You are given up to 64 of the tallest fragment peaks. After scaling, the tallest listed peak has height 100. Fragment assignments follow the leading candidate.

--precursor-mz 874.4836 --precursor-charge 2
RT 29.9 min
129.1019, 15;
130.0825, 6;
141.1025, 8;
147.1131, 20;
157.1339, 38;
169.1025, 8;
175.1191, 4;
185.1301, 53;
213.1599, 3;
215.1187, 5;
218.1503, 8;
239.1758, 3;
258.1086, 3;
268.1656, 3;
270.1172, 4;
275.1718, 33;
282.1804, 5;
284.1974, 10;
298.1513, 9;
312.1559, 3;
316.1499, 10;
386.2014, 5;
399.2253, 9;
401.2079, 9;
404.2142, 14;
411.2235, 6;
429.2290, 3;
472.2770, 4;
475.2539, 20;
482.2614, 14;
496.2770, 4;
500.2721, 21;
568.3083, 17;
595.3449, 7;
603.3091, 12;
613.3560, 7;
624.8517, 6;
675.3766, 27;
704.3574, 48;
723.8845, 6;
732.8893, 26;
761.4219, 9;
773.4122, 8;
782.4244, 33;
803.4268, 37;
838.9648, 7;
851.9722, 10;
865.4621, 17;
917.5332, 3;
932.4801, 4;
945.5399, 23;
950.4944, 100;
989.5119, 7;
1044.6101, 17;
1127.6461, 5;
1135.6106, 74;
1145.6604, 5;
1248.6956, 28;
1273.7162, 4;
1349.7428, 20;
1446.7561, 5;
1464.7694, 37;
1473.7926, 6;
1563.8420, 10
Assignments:
* 147.1131 = y(1) +K
* 218.1503 = y(2) +A
* 275.1718 = y(3) +G
* 404.2142 = y(4) +E
* 475.2539 = y(5) +A
* 603.3091 = y(6) +Q
* 704.3574 = y(7) +T
* 803.4268 = y(8) +V
* 950.4944 = y(9) +F
* 1135.6106 = y(10) +K[+57.0215]
* 568.3083 = y(10)²⁺
* 1248.6956 = y(11) +L
* 624.8517 = y(11)²⁺
* 1349.7428 = y(12) +T
* 675.3766 = y(12)²⁺
* 1464.7694 = y(13) +D
* 732.8893 = y(13)²⁺
* 1563.8420 = y(14) +V
* 782.4244 = y(14)²⁺
* 838.9648 = y(15)²⁺ +L
* 185.1301 = b(2) +AL
* 284.1974 = b(3) +V
* 399.2253 = b(4) +D
* 500.2721 = b(5) +T
* 613.3560 = b(6) +L
* 945.5399 = b(8) +K[+57.0215]F
* 1044.6101 = b(9) +V
* 1145.6604 = b(10) +T
* 1273.7162 = b(11) +Q
* 1473.7926 = b(13) +AE
* 129.1019 = y(1)-H2O
* 386.2014 = y(4)-H2O
* 932.4801 = y(9)-H2O
* 1446.7561 = y(13)-H2O
* 723.8845 = y(13)-H2O²⁺
* 773.4122 = y(14)-H2O²⁺
* 482.2614 = b(5)-H2O
* 595.3449 = b(6)-H2O
* 1127.6461 = b(10)-H2O
* 157.1339 = a(2)
* 472.2770 = a(5)
* 213.1599 = int(LV)
* 258.1086 = int(AEG)
* 316.1499 = int(VDT)
Call: ALVDTLK[+57.0215]FVTQAEGAK
ID confidence: 90%
Calculated monoisotopic mass: 1746.9516 Da
Share of listed intensity explained: 87%
Cleavages seen: 15 of 15
Source protein: Apolipoprotein B-100 (APOB, P04114)
Position in protein: 1028-1043
Measured neutral mass: 1746.953 Da

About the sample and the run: Sampled organism(s): Homo sapiens. Conditions of this sample: material: amniotic fluid. Digestion: trypsin. Acquired on Orbitrap Exploris 480.